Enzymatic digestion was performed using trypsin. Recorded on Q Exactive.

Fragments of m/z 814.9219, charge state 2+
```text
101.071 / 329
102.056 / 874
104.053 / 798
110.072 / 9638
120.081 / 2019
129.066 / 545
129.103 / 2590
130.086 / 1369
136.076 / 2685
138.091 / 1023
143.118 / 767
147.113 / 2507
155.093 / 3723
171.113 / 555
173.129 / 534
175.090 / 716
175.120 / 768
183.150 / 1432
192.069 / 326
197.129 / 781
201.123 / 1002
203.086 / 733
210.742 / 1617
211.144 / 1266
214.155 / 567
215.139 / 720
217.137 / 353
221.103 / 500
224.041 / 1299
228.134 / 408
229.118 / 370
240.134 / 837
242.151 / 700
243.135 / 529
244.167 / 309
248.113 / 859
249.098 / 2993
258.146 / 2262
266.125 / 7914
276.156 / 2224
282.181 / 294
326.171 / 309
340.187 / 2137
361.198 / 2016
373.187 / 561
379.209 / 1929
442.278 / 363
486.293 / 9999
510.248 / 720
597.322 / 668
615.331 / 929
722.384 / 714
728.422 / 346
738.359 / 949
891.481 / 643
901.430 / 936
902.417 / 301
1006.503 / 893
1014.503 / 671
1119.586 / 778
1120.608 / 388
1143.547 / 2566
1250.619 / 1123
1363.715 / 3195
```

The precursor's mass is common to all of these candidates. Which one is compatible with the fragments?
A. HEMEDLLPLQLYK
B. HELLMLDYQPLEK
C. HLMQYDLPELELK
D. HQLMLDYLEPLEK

Option D: HQLMLDYLEPLEK. Matched b and y ion counts: 1 for A, 4 for B, 5 for C and 17 for D.

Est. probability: 0.99
Fragment annotation:
  101.071 imm Q
  102.056 imm E
  104.053 imm M
  110.072 imm H
  129.103 y1-H2O
  130.086 y1-NH3
  136.076 imm Y
  147.113 y1
  183.150 int(PL-CO)
  201.123 int(LD-CO)
  211.144 int(PL)
  214.155 int(QL-CO)
  215.139 int(LE-CO)
  229.118 int(LD)
  242.151 int(QL)
  243.135 int(LE)
  248.113 b2-H2O
  249.098 b2-NH3
  258.146 y2-H2O
  266.125 b2
  276.156 y2
  340.187 int(LEP)
  361.198 b3-H2O
  373.187 int(QLM)
  379.209 b3
  486.293 y4
  510.248 b4
  597.322 y5-H2O
  615.331 y5
  728.422 y6
  738.359 b6
  891.481 y7
  901.430 b7
  1006.503 y8
  1014.503 b8
  1119.586 y9
  1143.547 b9
  1250.619 y10
  1363.715 y11